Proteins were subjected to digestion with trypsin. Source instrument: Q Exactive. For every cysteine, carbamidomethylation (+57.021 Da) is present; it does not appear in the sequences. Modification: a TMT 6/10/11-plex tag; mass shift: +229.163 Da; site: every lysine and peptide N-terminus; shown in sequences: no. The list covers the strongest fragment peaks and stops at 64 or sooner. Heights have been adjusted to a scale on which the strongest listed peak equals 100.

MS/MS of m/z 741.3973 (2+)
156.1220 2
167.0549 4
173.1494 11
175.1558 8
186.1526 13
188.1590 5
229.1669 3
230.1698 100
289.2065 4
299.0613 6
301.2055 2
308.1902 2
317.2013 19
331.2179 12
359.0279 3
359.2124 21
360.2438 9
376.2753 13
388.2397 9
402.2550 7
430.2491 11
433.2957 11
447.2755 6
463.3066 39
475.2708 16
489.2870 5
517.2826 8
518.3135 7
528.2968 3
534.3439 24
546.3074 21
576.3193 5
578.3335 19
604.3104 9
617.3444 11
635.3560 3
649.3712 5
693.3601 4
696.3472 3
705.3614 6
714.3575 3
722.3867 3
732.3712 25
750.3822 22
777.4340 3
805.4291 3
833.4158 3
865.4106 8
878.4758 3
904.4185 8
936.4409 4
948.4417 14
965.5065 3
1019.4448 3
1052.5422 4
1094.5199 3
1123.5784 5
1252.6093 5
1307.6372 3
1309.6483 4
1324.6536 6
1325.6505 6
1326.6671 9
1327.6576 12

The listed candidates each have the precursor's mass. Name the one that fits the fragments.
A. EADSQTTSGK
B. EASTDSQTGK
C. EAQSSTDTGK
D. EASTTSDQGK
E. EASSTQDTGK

E, namely EASSTQDTGK.

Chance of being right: 99%
Peak identities: whole tag (230.1698), a1+ (331.2179), b1+ (359.2124), y1+ (376.2753), a2+ (402.2550), b2+ (430.2491), y2+ (433.2957), a3+ (489.2870), b3+ (517.2826), y3+ (534.3439), a4+ (576.3193), b4+ (604.3104), y4+ (649.3712), b5+ (705.3614), y5+ (777.4340), a6+ (805.4291), b6+ (833.4158), y6+ (878.4758), b7+ (948.4417), y7+ (965.5065), y8+ (1052.5422), y9+ (1123.5784)